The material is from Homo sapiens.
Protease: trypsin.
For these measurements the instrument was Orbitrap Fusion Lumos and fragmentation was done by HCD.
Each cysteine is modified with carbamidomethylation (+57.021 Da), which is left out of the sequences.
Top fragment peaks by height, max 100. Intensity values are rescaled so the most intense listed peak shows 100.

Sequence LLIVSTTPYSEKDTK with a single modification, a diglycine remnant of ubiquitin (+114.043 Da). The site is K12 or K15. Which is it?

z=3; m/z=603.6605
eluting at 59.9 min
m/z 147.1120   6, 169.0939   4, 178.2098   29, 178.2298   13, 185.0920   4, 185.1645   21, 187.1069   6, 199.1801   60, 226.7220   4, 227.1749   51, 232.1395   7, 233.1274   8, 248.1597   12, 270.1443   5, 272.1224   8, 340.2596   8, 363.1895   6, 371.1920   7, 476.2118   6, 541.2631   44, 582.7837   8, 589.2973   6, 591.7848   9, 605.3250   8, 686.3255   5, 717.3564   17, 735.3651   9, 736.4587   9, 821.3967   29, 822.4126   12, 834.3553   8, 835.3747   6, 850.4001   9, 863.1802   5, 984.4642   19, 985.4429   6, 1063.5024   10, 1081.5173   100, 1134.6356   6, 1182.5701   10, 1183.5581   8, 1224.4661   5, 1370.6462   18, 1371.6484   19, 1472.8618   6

Assigned site K12: LLIVSTTPYSEK[+114.0429]DTK. The fragment evidence, y1 at 147.1120, y2 at 248.1597 and y3 at 363.1895, agrees with K12 but not with K15.

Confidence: firm, 99%
Explained peaks: y1 = 147.1120, y2 = 248.1597, y3 = 363.1895, y4 = 605.3250, y6 = 821.3967, y7 = 984.4642, y8 = 1081.5173, y8^2 = 541.2631, y9 = 1182.5701, y9^2 = 591.7848, y11 = 1370.6462, y12^2 = 735.3651, b2 = 227.1749, b3 = 340.2596, y8-H2O = 1063.5024, y9-H2O^2 = 582.7837, a2 = 199.1801, internal VS = 187.1069, y11 isotope = 1371.6484